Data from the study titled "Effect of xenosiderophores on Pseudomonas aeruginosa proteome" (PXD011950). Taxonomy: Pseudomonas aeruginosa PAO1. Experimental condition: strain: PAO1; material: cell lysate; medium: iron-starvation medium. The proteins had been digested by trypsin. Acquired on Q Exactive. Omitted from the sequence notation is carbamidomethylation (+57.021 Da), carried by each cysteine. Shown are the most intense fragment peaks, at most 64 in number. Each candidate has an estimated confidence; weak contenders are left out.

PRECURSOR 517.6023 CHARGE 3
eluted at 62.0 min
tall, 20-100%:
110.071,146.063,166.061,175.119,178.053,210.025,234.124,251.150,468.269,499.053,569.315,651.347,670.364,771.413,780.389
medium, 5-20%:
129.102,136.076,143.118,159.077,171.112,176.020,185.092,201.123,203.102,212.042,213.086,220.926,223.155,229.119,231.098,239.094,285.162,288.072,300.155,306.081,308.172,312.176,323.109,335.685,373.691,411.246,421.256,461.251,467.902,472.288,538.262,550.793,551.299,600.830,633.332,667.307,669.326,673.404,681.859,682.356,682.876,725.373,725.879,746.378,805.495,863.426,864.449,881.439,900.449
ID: IHGITEETTTGVHR - 99%
Elemental formula: C65H107N21O23 | Calculated mass: 1549.7849 Da | Error: +0.1 ppm | Cleavages seen: 11 of 13 | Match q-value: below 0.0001 | Protein: Adenosylhomocysteinase (ahcY, Q9I685) | Position in protein: 158-171 | Stretches of unproven order: I1-H2, T5-E6
Matched peaks: imm. H at 110.071 | internal GI-CO at 143.118 | internal TG at 159.077 | internal GI at 171.112 | y1 at 175.119 | internal TT-H2O at 185.092 | internal TT at 203.102 | internal TE-H2O at 213.086 | a2 at 223.155 | internal TE at 231.098 | b2 at 251.150 | y5++ at 285.162 | b3 at 308.172 | y2 at 312.176 | y6++ at 335.685 | y3 at 411.246 | b4 at 421.256 | y4 at 468.269 | y5-H2O at 551.299 | y5 at 569.315 | b6-H2O at 633.332 | b6 at 651.347 | y6 at 670.364 | y7 at 771.413 | b7 at 780.389 | b8-H2O at 863.426 | b8 at 881.439 | y8 at 900.449